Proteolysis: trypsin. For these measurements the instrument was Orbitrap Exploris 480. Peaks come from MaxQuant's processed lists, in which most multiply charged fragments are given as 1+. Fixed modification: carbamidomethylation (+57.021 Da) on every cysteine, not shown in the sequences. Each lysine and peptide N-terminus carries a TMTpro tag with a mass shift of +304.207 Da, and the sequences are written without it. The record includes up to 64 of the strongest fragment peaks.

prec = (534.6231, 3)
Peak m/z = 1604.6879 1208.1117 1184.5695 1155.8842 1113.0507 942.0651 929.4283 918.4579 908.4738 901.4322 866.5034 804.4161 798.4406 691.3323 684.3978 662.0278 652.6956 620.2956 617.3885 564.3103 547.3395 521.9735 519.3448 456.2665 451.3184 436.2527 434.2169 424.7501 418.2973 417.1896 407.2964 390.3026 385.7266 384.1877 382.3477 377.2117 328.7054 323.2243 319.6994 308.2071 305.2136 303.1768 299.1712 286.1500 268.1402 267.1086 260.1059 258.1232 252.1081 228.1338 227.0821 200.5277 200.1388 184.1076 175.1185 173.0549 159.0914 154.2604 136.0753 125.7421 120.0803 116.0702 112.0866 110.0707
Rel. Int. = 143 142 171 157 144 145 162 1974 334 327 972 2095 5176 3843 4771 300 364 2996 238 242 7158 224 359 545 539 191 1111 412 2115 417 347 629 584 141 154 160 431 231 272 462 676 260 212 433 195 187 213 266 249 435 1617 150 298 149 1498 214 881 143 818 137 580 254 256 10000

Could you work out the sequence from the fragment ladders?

Since the precursor at m/z 534.6231 has charge 3+, its neutral mass is 1600.847 Da.

For the y series, read from the C-terminus and start from water plus a proton (19.018):
y1 175.1185: +156.1007 = R
y2 303.1768: +128.0583 = Q
y3 434.2169: +131.0401 = M
y4 620.2956: +186.0787 = W
y5 691.3323: +71.0367 = A
y6 804.4161: +113.0838 = L/I
y7 918.4579: +114.0418 = N
y9 1184.5695: +266.1116 = possibly E + H (order not shown)
Interval from the last y ion to the full peptide (MH+): 417.29 = L/I with the terminal +304.21

Start at 1.007 (a proton) and follow the b series from the N-terminus:
b1 418.2973: +417.2900 = L/I with the terminal +304.21
b2 547.3395: +129.0422 = E
b3 684.3978: +137.0583 = H
b4 798.4406: +114.0428 = N

We match the spectrum to LEHNLAWMQR, calculated mass 1600.847 Da. These steps cannot tell L from I.

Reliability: almost certain, 99%
Peak assignments: 175.1185 = y1 +R | 303.1768 = y2 +Q | 434.2169 = y3 +M | 620.2956 = y4 +W | 691.3323 = y5 +A | 804.4161 = y6 +L | 918.4579 = y7 +N | 1184.5695 = y9 +EH | 418.2973 = b1 +L | 547.3395 = b2 +E | 684.3978 = b3 +H | 798.4406 = b4 +N | 456.2665 = b5 2+ +L | 286.1500 = y2-NH3 | 417.1896 = y3-NH3 | 901.4322 = y7-NH3 | 390.3026 = a1 | 519.3448 = a2 | 200.1388 = int NL-CO | 228.1338 = int NL | 252.1081 = int HN | 258.1232 = int AW | 260.1059 = int MQ | 267.1086 = int EH | 299.1712 = int NLA | 110.0707 = imm. H | 112.0866 = imm. R-NH3 | 159.0914 = imm. W | 305.2136 = whole tag